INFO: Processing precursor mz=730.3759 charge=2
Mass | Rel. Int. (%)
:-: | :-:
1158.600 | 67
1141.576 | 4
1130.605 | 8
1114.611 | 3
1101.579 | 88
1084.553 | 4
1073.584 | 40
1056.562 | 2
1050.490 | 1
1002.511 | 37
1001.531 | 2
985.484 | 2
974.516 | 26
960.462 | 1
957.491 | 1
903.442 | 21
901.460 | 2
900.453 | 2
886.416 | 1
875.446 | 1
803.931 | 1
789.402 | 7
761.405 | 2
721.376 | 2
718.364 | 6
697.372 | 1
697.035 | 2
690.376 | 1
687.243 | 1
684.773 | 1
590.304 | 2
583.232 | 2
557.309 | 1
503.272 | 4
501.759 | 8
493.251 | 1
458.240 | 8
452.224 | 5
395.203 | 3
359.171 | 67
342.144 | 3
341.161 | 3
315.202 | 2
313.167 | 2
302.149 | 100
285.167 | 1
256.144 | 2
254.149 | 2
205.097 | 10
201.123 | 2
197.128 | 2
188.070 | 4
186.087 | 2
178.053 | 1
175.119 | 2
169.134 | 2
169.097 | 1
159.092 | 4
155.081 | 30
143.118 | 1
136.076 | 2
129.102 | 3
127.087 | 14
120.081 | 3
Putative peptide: RQFASQANVVGPW [firm]
Mods: none
Formula: C66H98N20O18
Precursor error: +0.3 ppm
Explained intensity: 91%
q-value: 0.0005
Protein: Alpha-actinin-4 (ACTN4, O43707)
Precursor neutral mass: 1458.737 Da
Peptide ends: one end was not made by the enzyme
Identified fragments:
205.097	y1
302.149	y2
359.171	y3
458.240	y4
557.309	y5
285.167	b2
503.272	b4
590.304	b5
718.364	b6
789.402	b7
395.203	b7 2+
903.442	b8
452.224	b8 2+
1002.511	b9
501.759	b9 2+
1101.579	b10
1158.600	b11
341.161	y3-H2O
886.416	b8-NH3
985.484	b9-NH3
493.251	b9-NH3 2+
1084.553	b10-NH3
1141.576	b11-NH3
761.405	a7
875.446	a8
974.516	a9
1073.584	a10
1130.605	a11
721.376	precursor-H2O 2+
127.087	int. GP-CO
155.081	int. GP
186.087	int. AN
254.149	int. VGP
120.081	Imm-F
159.092	Imm-W

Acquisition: The specimen is from Homo sapiens. Recorded for this sample: material: laser-microdissected glomeruli from FFPE kidney allograft biopsy. enzyme=trypsin. The peptides were measured on Orbitrap Fusion Lumos.